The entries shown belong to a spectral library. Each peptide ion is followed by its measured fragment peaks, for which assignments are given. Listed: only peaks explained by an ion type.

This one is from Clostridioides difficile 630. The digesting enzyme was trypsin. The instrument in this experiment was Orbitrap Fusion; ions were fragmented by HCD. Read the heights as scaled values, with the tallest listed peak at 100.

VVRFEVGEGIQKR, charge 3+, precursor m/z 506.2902
171.149 13 a2+
175.119 29 y1+
187.072 9 internal GE
286.186 6 y2-NH3+
301.192 21 y5++
303.214 15 y2+
316.181 10 b5++
355.247 7 b3+
356.708 12 b6-H2O++
394.226 9 b7++
431.272 55 y3+
544.357 17 y4+
601.377 66 y5+
631.356 87 b5+
659.862 11 y11++
709.400 20 y12++
730.417 42 b6+
769.432 10 b7-H2O+
770.418 8 b7-NH3+
787.442 100 b7+
888.497 7 a8+
916.495 15 b8+
973.505 26 b9+
Probability correct: 0.99

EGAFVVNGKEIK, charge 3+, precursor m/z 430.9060
147.112 38 y1+
169.060 24 b2-H2O+
187.072 7 b2+
260.197 29 y2+
300.167 12 internal NGK
344.704 20 y6++
371.226 26 y3-H2O+
385.724 9 y7-NH3++
389.239 13 y3+
394.237 25 y7++
428.252 11 internal GKEI
429.207 39 internal NGKE
574.353 47 y5+
688.398 100 y6+
787.466 56 y7+
886.540 15 y8+
Probability correct: 0.99

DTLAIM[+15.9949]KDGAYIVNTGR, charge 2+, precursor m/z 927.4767
175.120 5 y1+
185.128 5 internal LA
199.072 7 b2-H2O+
217.082 21 b2+
232.140 8 y2+
261.126 7 internal IM[+15.9949]
276.137 18 internal M[+15.9949]K
286.176 7 internal TLA
312.155 68 b3-H2O+
316.165 9 y3-NH3+
330.166 69 b3+
383.193 11 b4-H2O+
401.202 100 b4+
447.229 19 y4+
514.285 16 b5+
546.300 30 y5+
597.318 11 y11++
638.838 17 y12-CH4SO++
659.387 20 y6+
670.834 15 y12++
822.452 26 y7+
893.486 13 y8+
895.469 21 parent-CH4SO++
950.507 82 y9+
1065.533 88 y10+
1193.625 66 y11+
1276.661 93 y12-CH4SO+
1340.660 25 y12+
1389.752 20 y13-CH4SO+
Probability correct: 0.99

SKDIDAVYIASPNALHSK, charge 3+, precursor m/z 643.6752
212.102 18 internal PN
216.134 18 b2+
234.144 18 y2+
249.158 23 internal YI-CO
277.155 15 internal YI
300.158 12 internal IDA
331.159 17 b3+
353.194 17 y3-H2O+
371.204 68 y3+
383.713 32 y7++
415.181 24 internal DIDA
533.283 14 internal PNALH
555.326 26 y5+
559.272 21 b5+
620.315 20 internal PNALHS
630.305 28 b6+
669.369 25 y6+
729.379 100 b7+
748.420 17 y7-H2O+
766.421 93 y7+
853.450 56 y8+
864.447 13 a8+
892.443 95 b8+
906.474 14 y9-H2O+
924.494 79 y9+
1005.527 16 b9+
1037.579 23 y10+
Probability correct: 0.99